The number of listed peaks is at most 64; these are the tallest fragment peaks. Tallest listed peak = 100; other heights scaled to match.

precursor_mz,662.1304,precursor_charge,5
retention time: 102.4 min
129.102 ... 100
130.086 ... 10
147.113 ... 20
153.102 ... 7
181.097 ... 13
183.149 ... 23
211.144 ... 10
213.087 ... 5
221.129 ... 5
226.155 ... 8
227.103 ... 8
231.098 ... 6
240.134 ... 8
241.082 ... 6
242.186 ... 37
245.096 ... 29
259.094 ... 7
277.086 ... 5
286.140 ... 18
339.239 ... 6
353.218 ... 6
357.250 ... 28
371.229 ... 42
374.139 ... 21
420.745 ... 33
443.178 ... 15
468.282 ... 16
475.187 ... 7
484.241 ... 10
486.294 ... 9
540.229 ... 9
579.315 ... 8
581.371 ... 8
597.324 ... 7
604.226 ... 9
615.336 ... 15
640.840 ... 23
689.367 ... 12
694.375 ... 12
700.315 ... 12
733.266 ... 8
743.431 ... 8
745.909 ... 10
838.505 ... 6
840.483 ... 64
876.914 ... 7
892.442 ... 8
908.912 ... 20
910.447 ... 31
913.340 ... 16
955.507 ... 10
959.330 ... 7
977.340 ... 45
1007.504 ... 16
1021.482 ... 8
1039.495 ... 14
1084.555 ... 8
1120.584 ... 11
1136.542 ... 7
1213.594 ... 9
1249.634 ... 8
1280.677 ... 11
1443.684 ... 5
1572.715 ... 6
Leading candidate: IKEPIKEPSEEPLPM[+15.9949]ETEEEDPKEEPIK
Estimated probability: 0.99
Modifications: oxidation on M15 | Elemental formula: C144H232N32O54S | Calculated mass: 3305.6112 Da | Source protein: Transcription elongation regulator 1 (TCERG1, O14776) | Measured neutral mass: 3305.616 Da
Ion assignments:
147.11,y1
357.25,y3
486.29,y4
615.34,y5
743.43,y6
840.48,y7
420.75,y7^2
955.51,y8
1084.56,y9
1213.59,y10
1443.68,y12
1572.72,y13
908.91,y15^2
242.19,b2
371.23,b3
468.28,b4
581.37,b5
838.51,b7
1280.68,b11
640.84,b11^2
689.37,b12^2
745.91,b13^2
129.10,y1-H2O
130.09,y1-NH3
339.24,y3-H2O
597.32,y5-H2O
876.91,y15-CH4SO^2
353.22,b3-H2O
183.15,internal PI-CO
211.14,internal PI
213.09,internal DP
226.16,internal PK
227.10,internal EP
231.10,internal ET
241.08,internal EE-H2O
245.10,internal PM[+15.9949]
259.09,internal EE
277.09,internal M[+15.9949]E
374.14,internal PM[+15.9949]E
443.18,internal EPSE
475.19,internal PM[+15.9949]ET
484.24,internal PKEE
540.23,internal PSEEP
604.23,internal PM[+15.9949]ETE
694.38,internal PKEEPI
733.27,internal PM[+15.9949]ETEE

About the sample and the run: The biological material was derived from Homo sapiens. Recorded for this sample: strain: HEK293T; material: cells; method: Q Exactive, data-dependent MS/MS. Digest: trypsin. The fragments were produced by HCD.